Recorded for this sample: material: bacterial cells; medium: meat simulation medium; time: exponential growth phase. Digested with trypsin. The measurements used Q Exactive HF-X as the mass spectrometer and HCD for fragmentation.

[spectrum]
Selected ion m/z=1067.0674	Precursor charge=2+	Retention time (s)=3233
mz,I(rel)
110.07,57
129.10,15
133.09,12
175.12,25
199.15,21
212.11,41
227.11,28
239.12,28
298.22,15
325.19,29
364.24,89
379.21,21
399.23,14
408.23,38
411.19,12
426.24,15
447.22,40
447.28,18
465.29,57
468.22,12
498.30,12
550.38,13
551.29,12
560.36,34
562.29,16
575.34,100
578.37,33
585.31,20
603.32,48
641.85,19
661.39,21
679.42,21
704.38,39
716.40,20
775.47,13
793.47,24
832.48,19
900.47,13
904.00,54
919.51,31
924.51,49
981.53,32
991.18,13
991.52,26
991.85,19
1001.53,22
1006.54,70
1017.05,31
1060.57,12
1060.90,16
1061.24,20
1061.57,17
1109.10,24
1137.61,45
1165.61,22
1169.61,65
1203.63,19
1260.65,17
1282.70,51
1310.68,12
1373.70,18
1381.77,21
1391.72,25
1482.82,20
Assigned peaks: y4 = 447.22, y6 +GV = 603.32, y7 +I = 716.40, y13 = 1373.70, b2 +VV = 199.15, b3 +V = 298.22, b5 +AE = 498.30, y1-H2O = 129.10, y6-H2O = 585.31
Ranked matches:
1. VVVAEYVNGQMNIIGVGNEK, probability 90%
Elemental formula: C93H153N25O30S
Monoisotopic mass: 2132.0936 Da
Share of listed intensity explained: 12%
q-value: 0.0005
Protein: Cell division protein FtsA (ftsA, A0AAW8RCV2)
Precursor neutral mass: 2132.120 Da
Order not fixed by the main ion series: A4-E5, Y6-V7, N8-I13, G15-V16, G17-K20
Probable second peptide in the scan: ILHTLTNMGPSPEPNLTVLYSSKEPVGFR [z=3] - y1 = 175.12, b3 = 364.24, y3 = 379.21, b4 = 465.29, y5 = 575.34, b5 = 578.37, b6 = 679.42, y6 = 704.38, b7 = 793.47, y7 = 832.48, y8 = 919.51, b8 = 924.51, b9 = 981.53, y9 = 1006.54, y10 = 1169.61, y11 = 1282.70, y12 = 1381.77, b13 = 1391.72, y13 = 1482.82